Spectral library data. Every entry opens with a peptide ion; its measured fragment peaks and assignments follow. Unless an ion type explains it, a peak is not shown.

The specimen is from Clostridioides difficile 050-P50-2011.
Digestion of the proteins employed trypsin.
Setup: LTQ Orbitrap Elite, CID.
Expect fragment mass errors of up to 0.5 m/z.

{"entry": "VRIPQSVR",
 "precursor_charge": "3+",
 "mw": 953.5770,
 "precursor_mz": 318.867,
 "ions": [[297.7,1000,"b5(2+)"],[361.2,746,"y3"],[369.3,276,"b3"],[313.0,243,"p-H2O(3+)"],[341.4,140,"b6(2+) or y6-H2O(2+)"],[428.3,131,"y7(2+)"],[274.1,126,"y2"],[293.5,121,"y5(2+)"],[362.2,97,"y3 iso1"],[370.2,47,"b3 iso1"]]}
Confidence in the match: 0.99

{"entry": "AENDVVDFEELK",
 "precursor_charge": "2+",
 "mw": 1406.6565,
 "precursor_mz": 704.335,
 "ions": [[879.5,1000,"y7"],[780.5,554,"y6"],[880.6,325,"y7 iso1"],[529.3,255,"b5"],[665.4,206,"y5"],[604.4,197,"y10(2+)"],[781.5,186,"y6 iso1"],[628.4,186,"b6"],[695.6,167,"p-H2O(2+)"],[978.6,166,"y8"],[1207.7,160,"y10"],[611.4,139,"b6-NH3"],[1093.6,115,"y9"],[512.2,109,"b5-NH3"],[430.2,109,"b4"],[743.3,96,"b7"],[979.7,84,"y8 iso1"],[518.4,84,"y4"],[629.5,79,"b6 iso1"],[511.3,78,"b5-H2O"],[1208.7,66,"y10 iso1"]]}
Confidence in the match: 0.99

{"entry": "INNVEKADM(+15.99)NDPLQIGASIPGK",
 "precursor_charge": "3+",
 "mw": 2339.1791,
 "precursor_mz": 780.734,
 "ions": [[856.6,1000,"b15(2+)"],[1011.8,968,"b19-H2O(2+)"],[629.4,945,"y7"],[1020.8,744,"b19(2+)"],[964.2,526,"b18(2+)"],[742.5,521,"y8"],[301.2,460,"y3"],[630.7,458,"b11(2+)"],[870.5,391,"y9"],[920.7,359,"b17(2+)"],[1080.6,311,"y11"],[1057.4,277,"y20(2+)"],[743.5,266,"y8 iso1"],[1260.6,236,"b11"],[955.0,231,"b18-H2O(2+)"],[799.9,226,"b14(2+)"],[736.1,197,"b13(2+)"],[540.9,184,"y11(2+)"],[1000.4,180,"y19(2+)"],[950.4,180,"y18(2+)"],[1261.7,148,"b11 iso1"],[414.3,134,"y4"],[1081.7,129,"y11 iso1"],[769.6,105,"b7"],[871.6,96,"y9 iso1"],[983.8,75,"y10"],[1470.8,75,"b13"],[572.5,68,"y6"],[501.4,67,"y5"],[441.4,64,"b4"]]}
Confidence in the match: 0.99

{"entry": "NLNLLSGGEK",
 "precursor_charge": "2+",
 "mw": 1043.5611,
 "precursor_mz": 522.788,
 "ions": [[817.5,1000,"y8"],[514.0,606,"p-H2O(2+)"],[590.3,432,"y6"],[477.3,322,"y5"],[703.4,298,"y7"],[228.1,277,"b2"],[818.4,275,"y8 iso1"],[200.1,234,"a2"],[455.3,212,"b4"],[390.2,119,"y4"],[568.3,105,"b5"],[342.2,99,"b3"],[514.8,86,"p-NH3(2+)"],[466.0,85,"y9(2+)"],[551.2,81,"b5-NH3"],[591.4,80,"y6 iso1"],[704.4,75,"y7 iso1"],[478.3,74,"y5 iso1"],[655.3,67,"b6"],[800.4,56,"y8-NH3"],[427.2,54,"a4"],[456.3,41,"b4 iso1"],[325.2,39,"b3-NH3"],[438.3,37,"b4-NH3"],[638.4,32,"b6-NH3"]]}
Confidence in the match: 0.99